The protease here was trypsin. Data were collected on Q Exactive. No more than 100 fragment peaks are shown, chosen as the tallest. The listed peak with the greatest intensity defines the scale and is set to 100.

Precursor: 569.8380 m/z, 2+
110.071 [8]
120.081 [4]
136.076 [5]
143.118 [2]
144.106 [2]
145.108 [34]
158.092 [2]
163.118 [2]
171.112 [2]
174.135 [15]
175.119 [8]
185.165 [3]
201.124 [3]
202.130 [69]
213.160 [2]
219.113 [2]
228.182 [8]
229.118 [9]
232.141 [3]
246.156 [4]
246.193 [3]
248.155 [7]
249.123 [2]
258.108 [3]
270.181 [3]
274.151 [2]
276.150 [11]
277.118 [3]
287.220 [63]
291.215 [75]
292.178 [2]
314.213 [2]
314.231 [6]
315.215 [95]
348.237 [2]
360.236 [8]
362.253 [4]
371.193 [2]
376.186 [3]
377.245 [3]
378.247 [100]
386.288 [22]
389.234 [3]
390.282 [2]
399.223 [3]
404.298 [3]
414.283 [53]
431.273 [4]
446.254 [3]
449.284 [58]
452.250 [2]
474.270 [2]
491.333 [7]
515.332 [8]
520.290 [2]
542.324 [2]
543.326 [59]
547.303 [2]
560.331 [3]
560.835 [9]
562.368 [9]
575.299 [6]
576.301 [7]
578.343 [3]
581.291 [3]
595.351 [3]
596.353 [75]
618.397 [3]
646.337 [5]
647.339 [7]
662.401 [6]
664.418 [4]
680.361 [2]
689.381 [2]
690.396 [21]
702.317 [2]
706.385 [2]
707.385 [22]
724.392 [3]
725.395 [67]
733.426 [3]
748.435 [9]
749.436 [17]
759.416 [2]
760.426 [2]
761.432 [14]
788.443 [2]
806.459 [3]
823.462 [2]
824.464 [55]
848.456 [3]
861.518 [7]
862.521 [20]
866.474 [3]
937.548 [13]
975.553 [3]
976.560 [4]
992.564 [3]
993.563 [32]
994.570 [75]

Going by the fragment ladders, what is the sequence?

Precursor at m/z 569.8380 and 2+, hence neutral mass 1137.661 Da.

In the y series, reading runs from the C-terminus and begins at water plus a proton (19.018):
y1 291.215: +272.197 = K(+144.10)
y2 378.247: +87.032 = S
y3 449.284: +71.037 = A
y4 596.353: +147.069 = F
y5 725.395: +129.042 = E
y6 824.464: +99.069 = V
y7 937.548: +113.084 = L/I
Delta mass, final y ion to intact peptide (MH+): 201.12 = G with the terminal +144.10

For the b series, read from the N-terminus and start from a proton (1.007):
b1 202.130: +201.123 = G with the terminal +144.10
b2 315.215: +113.085 = L/I
b3 414.283: +99.068 = V
b4 543.326: +129.043 = E
b5 690.396: +147.070 = F
b6 761.432: +71.036 = A
b7 848.456: +87.024 = S
Final b -> MH+ less water: 272.20 = K(+144.10)

Assigned peptide [+144.1021]-GIVEFASK[+144.1021], theoretical mass 1137.664 Da. The ladders do not distinguish L from I.

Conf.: 0.99
Explained peaks:
ion	m/z
immonium F	120.081
intact tag	145.108
a_1	174.135
internal-IV-CO	185.165
internal-VE-CO	201.124
b_1	202.130
internal-IV	213.160
internal-FA	219.113
internal-VE	229.118
internal-EF-CO	249.123
internal-EF	277.118
a_2	287.220
y_1	291.215
b_2	315.215
y_2-H2O	360.236
internal-VEF	376.186
y_2	378.247
a_3	386.288
b_3	414.283
y_3-H2O	431.273
y_3	449.284
a_4	515.332
b_4	543.326
prec-H2O²⁺	560.835
y_4-H2O	578.343
y_4	596.353
a_5	662.401
b_5	690.396
y_5-H2O	707.385
y_5	725.395
b_6	761.432
y_6-H2O	806.459
y_6	824.464
b_7	848.456
y_7	937.548